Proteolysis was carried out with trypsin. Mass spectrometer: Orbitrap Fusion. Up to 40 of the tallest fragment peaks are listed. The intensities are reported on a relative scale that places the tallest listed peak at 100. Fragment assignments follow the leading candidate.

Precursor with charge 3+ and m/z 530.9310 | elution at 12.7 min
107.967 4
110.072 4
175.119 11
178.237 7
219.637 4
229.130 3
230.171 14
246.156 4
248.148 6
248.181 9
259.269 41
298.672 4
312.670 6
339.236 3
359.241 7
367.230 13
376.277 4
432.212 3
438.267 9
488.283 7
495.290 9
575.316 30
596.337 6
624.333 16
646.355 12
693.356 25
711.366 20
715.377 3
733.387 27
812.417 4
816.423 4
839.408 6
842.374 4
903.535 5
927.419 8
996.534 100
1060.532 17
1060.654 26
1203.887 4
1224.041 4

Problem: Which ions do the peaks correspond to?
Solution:
175.119	y1
246.156	y2
359.241	y3
488.283	y4
575.316	y5
646.355	y6
733.387	y7
367.230	b1
438.267	b2
219.637	b2²⁺
495.290	b3
248.148	b3²⁺
624.333	b4
312.670	b4²⁺
711.366	b5
229.130	y2-NH3
715.377	y7-H2O
816.423	y8-CH4SO
693.356	b5-H2O
927.419	b7-H2O
339.236	a1
596.337	a4
110.072	imm(H)
230.171	tag ion

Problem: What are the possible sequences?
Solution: (+229.16)-HAGESM(+15.99)SASEIAR (confidence 99%)

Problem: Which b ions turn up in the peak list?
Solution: b1, b2, b3, b4 and b5.

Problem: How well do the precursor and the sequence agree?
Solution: The expected m/z is 530.9296, making the error +2.6 ppm.

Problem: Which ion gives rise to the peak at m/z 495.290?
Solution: m/z 495.290 is b3: the first 3 residues (HAG), charge 1+.